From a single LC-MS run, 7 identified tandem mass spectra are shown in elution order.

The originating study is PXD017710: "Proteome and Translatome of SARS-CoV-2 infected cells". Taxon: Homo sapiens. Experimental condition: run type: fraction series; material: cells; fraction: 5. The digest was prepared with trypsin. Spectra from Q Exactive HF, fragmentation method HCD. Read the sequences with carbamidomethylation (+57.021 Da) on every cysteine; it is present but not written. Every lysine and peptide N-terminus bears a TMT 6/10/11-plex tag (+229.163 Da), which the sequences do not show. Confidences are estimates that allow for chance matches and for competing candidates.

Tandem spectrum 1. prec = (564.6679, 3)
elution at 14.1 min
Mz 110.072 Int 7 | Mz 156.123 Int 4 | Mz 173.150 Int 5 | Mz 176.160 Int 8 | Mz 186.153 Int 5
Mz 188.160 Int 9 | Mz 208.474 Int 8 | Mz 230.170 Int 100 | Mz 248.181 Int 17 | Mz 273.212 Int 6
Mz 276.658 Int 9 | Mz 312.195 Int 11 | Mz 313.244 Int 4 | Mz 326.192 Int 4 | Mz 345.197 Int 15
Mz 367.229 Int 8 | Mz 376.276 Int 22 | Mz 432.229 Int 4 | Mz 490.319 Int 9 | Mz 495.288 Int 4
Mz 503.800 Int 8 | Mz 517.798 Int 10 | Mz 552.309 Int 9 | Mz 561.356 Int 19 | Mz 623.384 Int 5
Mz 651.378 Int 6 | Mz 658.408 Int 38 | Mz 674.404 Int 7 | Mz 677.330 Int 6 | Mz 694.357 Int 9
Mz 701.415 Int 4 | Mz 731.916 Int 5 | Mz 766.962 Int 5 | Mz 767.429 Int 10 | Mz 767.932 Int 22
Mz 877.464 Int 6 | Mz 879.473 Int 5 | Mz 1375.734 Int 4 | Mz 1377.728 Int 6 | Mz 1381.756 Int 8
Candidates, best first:
1) DSSGTKPANK: near certain
Precursor error: -0.2 ppm
Residues the ladder does not order: S3-T5
Identified fragments:
mz,ion
230.17,tag ion
345.20,b1
376.28,y1
432.23,b2
490.32,y2
517.80,b6²⁺
561.36,y3
658.41,y4
674.40,y9²⁺
677.33,b5

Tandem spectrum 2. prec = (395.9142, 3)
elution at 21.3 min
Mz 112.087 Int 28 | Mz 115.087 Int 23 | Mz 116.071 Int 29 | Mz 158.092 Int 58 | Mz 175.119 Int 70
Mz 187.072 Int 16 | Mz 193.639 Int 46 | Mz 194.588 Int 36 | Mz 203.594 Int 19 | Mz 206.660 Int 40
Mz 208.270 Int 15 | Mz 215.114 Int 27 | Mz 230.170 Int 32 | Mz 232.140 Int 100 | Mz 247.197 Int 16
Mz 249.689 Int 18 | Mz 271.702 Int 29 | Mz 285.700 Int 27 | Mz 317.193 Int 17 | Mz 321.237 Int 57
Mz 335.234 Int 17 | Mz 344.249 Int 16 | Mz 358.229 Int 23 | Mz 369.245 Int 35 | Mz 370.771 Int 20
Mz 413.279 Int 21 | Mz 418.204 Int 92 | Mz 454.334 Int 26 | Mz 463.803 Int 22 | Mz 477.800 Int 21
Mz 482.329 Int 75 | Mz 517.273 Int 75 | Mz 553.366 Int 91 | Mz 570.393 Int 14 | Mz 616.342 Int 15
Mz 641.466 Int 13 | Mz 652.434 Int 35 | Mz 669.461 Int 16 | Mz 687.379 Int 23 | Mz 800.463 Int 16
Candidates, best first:
1) RIAVVGEGR: near certain
Precursor error: +1.3 ppm
Residues the ladder does not order: none
Identified fragments:
mz,ion
112.09,imm R-NH3
158.09,y1-NH3
175.12,y1
187.07,internal GE
193.64,b1²⁺
215.11,y2-NH3
230.17,tag ion
232.14,y2
285.70,b3²⁺
335.23,b4²⁺
413.28,b6²⁺
418.20,y4
477.80,b7²⁺
482.33,b2-NH3
517.27,y5
553.37,b3-NH3
570.39,b3
616.34,y6
641.47,a4
652.43,b4-NH3
669.46,b4
687.38,y7
800.46,y8

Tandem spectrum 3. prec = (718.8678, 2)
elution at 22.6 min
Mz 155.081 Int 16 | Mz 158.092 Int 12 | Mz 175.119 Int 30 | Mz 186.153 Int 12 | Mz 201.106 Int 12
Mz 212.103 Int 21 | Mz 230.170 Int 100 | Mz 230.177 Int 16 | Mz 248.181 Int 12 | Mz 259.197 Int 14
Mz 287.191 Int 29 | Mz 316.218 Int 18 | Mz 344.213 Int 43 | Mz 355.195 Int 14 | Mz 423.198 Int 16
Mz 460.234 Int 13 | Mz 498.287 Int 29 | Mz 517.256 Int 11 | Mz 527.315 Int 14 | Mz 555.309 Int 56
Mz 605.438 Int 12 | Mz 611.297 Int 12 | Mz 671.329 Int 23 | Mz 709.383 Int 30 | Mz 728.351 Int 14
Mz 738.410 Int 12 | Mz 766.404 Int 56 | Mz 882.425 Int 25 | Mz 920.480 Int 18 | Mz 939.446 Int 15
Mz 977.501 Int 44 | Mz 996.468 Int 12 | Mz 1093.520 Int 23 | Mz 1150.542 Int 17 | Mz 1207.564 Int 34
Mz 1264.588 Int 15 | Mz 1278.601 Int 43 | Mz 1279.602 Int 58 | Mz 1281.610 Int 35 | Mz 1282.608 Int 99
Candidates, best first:
1) GGPGGPGGPGGPMGR: near certain
Precursor error: +1.2 ppm
Residues the ladder does not order: P6-G7, P9-G10, P12-G14
Identified fragments:
mz,ion
155.08,internal GP
158.09,y1-NH3
175.12,y1
212.10,internal GPG
230.17,tag ion
259.20,a1
287.19,b1
316.22,a2
344.21,b2
423.20,internal PGGPGG
460.23,y4
498.29,b4
517.26,y5
527.32,a5
555.31,b5
671.33,y7
709.38,b7
728.35,y8
738.41,a8
766.40,b8
882.43,y10
920.48,b10
939.45,y11
977.50,b11
996.47,y12
1093.52,y13
1150.54,y14

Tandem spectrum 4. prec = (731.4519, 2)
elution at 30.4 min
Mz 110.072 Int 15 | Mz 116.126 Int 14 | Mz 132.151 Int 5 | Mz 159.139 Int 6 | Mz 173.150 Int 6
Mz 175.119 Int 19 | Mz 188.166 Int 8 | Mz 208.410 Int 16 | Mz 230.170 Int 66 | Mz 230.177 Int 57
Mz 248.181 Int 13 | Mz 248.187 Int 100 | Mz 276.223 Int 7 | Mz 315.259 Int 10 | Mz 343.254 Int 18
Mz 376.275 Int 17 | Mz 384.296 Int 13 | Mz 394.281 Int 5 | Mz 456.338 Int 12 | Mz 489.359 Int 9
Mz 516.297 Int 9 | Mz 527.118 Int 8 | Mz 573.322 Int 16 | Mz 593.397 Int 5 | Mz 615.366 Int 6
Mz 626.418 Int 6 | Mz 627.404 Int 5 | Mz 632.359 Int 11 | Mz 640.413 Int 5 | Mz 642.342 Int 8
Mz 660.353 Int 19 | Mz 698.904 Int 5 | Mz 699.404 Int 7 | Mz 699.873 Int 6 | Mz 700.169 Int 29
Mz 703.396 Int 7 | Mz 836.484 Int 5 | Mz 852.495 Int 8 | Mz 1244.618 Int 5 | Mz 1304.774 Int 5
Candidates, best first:
1) LLHENHLK: near certain
Precursor error: +1.6 ppm
Residues the ladder does not order: E4-N5
Identified fragments:
mz,ion
110.07,imm H
230.17,tag ion
315.26,a1
343.25,b1
376.28,y1
456.34,b2
489.36,y2
593.40,b3
626.42,y3
836.48,b5

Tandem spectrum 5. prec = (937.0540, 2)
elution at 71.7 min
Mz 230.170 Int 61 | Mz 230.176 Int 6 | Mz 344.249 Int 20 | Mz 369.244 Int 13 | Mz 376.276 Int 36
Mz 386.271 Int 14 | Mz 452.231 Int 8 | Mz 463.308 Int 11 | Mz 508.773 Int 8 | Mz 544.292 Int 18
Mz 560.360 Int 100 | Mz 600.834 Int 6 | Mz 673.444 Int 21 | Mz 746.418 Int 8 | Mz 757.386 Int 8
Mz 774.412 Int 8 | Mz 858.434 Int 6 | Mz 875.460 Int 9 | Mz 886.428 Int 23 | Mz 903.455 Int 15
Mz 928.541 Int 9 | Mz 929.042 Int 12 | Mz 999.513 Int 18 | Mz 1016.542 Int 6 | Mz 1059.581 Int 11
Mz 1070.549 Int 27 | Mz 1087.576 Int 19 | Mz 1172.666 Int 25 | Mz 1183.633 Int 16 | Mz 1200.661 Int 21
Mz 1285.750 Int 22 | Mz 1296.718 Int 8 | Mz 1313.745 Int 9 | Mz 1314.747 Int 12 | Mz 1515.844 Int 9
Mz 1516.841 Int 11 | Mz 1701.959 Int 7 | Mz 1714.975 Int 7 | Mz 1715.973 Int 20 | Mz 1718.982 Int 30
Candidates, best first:
1) RVCEEIAIIPSK: near certain
Precursor error: +1.4 ppm
Residues the ladder does not order: V2-E4
Identified fragments:
mz,ion
230.17,tag ion
376.28,y1
386.27,b1
463.31,y2
508.77,b6²⁺
544.29,b7²⁺
560.36,y3
600.83,b8²⁺
673.44,y4
746.42,a4
757.39,b4-NH3
774.41,b4
875.46,a5
886.43,b5-NH3
903.46,b5
928.54,parent-NH3²⁺
929.04,parent-NH3²⁺ iso1
999.51,b6-NH3
1016.54,b6
1059.58,a7
1070.55,b7-NH3
1087.58,b7
1172.67,a8
1183.63,b8-NH3
1200.66,b8
1285.75,a9
1296.72,b9-NH3
1313.75,b9
1314.75,b9 iso1

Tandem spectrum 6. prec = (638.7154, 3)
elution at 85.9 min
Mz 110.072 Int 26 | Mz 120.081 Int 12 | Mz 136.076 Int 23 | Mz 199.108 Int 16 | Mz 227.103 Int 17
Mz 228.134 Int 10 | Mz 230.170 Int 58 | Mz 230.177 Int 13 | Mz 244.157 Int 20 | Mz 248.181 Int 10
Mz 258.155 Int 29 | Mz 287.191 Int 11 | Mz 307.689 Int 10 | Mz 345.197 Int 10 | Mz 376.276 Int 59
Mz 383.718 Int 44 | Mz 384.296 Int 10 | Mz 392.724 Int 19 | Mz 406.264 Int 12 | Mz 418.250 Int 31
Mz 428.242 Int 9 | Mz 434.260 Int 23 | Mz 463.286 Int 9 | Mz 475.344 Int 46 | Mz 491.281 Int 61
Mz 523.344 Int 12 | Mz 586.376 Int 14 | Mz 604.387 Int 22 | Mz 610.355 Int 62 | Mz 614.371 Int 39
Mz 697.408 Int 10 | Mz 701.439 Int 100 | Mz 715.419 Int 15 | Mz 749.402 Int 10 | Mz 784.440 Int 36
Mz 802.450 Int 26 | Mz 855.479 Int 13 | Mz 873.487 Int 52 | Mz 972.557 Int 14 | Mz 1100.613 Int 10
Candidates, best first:
1) STPVTSAVQIPEVK: near certain
Precursor error: +0.2 ppm
Residues the ladder does not order: S1-T2, P3-V4
Identified fragments:
mz,ion
199.11,internal TP
227.10,internal PE
228.13,internal VQ
230.17,tag ion
376.28,y1
418.25,b2
463.29,y6-NH3²⁺
475.34,y2
586.38,y3-H2O
604.39,y3
614.37,b4
697.41,b5-H2O
701.44,y4
715.42,b5
784.44,b6-H2O
802.45,b6
855.48,b7-H2O
873.49,b7
972.56,b8
1100.61,b9

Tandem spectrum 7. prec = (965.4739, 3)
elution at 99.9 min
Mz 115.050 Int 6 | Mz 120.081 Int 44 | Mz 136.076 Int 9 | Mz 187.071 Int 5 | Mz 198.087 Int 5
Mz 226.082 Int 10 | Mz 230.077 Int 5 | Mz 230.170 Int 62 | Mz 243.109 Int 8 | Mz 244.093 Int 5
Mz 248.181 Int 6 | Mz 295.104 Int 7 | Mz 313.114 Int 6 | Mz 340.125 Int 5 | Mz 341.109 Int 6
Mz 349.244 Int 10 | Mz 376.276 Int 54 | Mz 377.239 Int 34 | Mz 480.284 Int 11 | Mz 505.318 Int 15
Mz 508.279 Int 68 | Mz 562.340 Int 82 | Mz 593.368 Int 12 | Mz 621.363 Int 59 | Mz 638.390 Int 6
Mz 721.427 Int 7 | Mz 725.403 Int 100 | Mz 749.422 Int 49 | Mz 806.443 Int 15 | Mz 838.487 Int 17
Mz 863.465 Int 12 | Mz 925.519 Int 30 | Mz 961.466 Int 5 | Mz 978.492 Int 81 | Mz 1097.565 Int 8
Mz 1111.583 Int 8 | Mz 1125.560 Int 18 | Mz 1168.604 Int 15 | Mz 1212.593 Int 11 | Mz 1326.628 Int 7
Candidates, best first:
1) FMIQGGDFSNQNGTGGESIYGEK: near certain
Precursor error: +1.4 ppm
Residues the ladder does not order: Q11-T14, G16-E17
Identified fragments:
mz,ion
115.05,internal GG
120.08,imm F
136.08,imm Y
187.07,internal GE
226.08,internal GGE-H2O
230.08,internal GGD
230.17,tag ion
243.11,internal NQ
244.09,internal GGE
349.24,a1
376.28,y1
377.24,b1
480.28,a2
505.32,y2
508.28,b2
562.34,y3
593.37,a3
621.36,b3
721.43,a4
725.40,y4
749.42,b4
806.44,b5
838.49,y5
863.47,b6
925.52,y6
961.47,b7-NH3
978.49,b7
1097.57,a8
1111.58,y8
1125.56,b8
1168.60,y9
1212.59,b9
1326.63,b10